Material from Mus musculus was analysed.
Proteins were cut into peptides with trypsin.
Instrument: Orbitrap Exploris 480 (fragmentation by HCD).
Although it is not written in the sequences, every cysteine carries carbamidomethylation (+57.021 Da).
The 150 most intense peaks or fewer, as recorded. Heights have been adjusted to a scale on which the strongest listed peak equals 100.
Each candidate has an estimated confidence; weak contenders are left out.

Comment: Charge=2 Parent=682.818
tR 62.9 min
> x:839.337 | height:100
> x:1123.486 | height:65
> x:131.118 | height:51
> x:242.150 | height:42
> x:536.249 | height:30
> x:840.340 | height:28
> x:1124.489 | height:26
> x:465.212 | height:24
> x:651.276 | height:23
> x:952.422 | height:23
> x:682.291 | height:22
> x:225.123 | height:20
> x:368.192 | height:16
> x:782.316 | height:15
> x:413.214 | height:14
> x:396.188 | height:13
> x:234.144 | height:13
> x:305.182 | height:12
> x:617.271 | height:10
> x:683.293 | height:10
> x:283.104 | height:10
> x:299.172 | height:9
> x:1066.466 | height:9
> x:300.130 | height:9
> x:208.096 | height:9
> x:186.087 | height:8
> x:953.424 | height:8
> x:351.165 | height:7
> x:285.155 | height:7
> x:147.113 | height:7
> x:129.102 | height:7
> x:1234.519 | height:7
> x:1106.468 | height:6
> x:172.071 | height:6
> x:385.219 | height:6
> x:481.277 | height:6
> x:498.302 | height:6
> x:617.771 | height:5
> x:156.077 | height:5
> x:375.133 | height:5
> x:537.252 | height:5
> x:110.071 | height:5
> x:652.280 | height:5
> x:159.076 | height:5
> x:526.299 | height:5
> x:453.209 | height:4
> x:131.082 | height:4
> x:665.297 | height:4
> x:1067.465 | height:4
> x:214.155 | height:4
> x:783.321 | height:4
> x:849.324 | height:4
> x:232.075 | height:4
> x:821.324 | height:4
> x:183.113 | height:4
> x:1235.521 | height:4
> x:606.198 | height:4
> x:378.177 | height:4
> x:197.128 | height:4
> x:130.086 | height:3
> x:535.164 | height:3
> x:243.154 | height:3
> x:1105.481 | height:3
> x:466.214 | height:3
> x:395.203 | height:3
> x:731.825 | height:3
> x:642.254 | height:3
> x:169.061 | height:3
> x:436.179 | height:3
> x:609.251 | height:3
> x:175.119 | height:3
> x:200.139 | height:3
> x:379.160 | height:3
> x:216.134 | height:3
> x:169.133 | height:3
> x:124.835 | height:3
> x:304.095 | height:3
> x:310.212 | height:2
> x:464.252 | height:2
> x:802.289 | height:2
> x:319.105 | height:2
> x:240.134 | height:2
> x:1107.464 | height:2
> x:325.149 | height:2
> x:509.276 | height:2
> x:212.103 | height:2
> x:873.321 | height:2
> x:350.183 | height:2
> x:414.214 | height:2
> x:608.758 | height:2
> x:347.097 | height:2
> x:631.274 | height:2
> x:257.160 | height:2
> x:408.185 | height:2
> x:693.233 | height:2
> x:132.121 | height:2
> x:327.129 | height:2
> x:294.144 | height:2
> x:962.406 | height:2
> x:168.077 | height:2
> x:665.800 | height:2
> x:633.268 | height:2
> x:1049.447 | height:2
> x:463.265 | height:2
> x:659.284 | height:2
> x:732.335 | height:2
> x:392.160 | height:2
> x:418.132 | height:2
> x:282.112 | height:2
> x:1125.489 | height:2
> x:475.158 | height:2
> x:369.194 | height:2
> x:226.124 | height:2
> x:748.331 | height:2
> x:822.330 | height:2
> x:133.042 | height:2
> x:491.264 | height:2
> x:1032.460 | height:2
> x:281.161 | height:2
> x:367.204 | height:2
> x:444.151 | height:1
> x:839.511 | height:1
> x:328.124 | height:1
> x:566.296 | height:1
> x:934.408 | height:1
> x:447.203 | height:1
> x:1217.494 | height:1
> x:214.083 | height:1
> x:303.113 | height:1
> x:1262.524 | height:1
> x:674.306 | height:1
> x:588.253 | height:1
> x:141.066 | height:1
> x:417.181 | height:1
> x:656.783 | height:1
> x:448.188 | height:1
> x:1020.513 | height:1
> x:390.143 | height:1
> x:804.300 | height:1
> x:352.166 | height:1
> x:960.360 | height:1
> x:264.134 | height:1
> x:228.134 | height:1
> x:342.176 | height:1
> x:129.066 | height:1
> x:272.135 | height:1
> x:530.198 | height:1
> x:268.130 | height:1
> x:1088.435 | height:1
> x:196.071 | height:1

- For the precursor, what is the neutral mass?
  The calculation (m/z − 1.00728) × 2 returns 1363.621 Da.

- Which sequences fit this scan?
  1. LQGNIGMDACASK, 99%

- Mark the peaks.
  * 129.102 = y1-H2O
* 130.086 = y1-NH3
* 131.082 = int(AS-CO)
* 133.042 = immonium C(cam)
* 141.066 = int(AS-H2O)
* 147.113 = y1
* 159.076 = int(AS)
* 172.071 = int(GN)
* 186.087 = int(QG)
* 200.139 = int(NI-CO)
* 214.155 = a2
* 216.134 = y2-H2O
* 225.123 = b2-NH3
* 226.124 = b2-NH3 13C
* 228.134 = int(NI)
* 232.075 = int(AC)
* 234.144 = y2
* 242.150 = b2
* 243.154 = b2 13C
* 281.161 = b3-H2O
* 285.155 = int(GNI)
* 299.172 = b3
* 300.130 = int(QGN)
* 303.113 = int(ACA)
* 304.095 = int(GMD)
* 305.182 = y3
* 319.105 = int(CAS)
* 342.176 = int(GNIG)
* 375.133 = int(GMDA)
* 385.219 = a4
* 390.143 = int(ACAS)
* 395.203 = b4-H2O
* 396.188 = b4-NH3
* 413.214 = b4
* 414.214 = b4 13C
* 417.181 = int(IGMD)
* 447.203 = y4-H2O
* 448.188 = y4-NH3
* 465.212 = y4
* 466.214 = y4 13C
* 498.302 = a5
* 509.276 = b5-NH3
* 526.299 = b5
* 536.249 = y5
* 537.252 = y5 13C
* 566.296 = b6-NH3
* 617.271 = y12-H2O^2
* 617.771 = y12-H2O^2 13C
* 633.268 = y6-H2O
* 651.276 = y6
* 652.280 = y6 13C
* 674.306 = p-NH3^2
* 782.316 = y7
* 783.321 = y7 13C
* 821.324 = y8-H2O
* 822.330 = y8-H2O 13C
* 839.337 = y8
* 840.340 = y8 13C
* 934.408 = y9-H2O
* 952.422 = y9
* 953.424 = y9 13C
* 1049.447 = y10-NH3
* 1066.466 = y10
* 1067.465 = y10 13C
* 1105.481 = y11-H2O
* 1106.468 = y11-NH3
* 1107.464 = y11-NH3 13C
* 1123.486 = y11
* 1124.489 = y11 13C
* 1125.489 = y11 13C2
* 1234.519 = y12-NH3
* 1235.521 = y12-NH3 13C

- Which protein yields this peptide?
  AHNAK nucleoprotein (Ahnak, E9Q616), residues 397 to 409.

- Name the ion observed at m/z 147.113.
  The peak at m/z 147.113 belongs to y1, i.e. the last residue (K), charge 1+.

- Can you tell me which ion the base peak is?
  The signal at m/z 839.337 corresponds to y8, namely the last 8 residues (GMDACASK), charge 1+.

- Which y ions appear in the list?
  y1, y2, y3, y4, y5, y6, y7, y8, y9, y10 and y11.